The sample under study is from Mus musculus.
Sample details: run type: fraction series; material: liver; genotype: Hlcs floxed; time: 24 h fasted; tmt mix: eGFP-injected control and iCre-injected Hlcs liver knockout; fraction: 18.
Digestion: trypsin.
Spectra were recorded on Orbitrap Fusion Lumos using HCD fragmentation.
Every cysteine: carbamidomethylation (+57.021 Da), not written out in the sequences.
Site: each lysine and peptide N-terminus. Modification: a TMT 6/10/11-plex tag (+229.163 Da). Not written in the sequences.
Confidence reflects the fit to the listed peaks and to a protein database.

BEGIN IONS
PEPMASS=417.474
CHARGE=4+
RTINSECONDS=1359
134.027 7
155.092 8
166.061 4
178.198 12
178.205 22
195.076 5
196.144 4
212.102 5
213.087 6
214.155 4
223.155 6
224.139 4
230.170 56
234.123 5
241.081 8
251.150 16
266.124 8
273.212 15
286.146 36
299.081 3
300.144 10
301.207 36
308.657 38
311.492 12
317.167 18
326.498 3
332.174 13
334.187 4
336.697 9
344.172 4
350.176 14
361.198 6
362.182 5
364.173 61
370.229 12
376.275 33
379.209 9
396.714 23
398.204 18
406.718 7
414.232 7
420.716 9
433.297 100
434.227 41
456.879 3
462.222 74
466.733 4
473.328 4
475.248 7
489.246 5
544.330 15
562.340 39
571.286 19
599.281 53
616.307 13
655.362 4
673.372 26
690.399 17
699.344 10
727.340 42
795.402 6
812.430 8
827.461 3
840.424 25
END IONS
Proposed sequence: unidentified
Precursor neutral mass: 1665.867 Da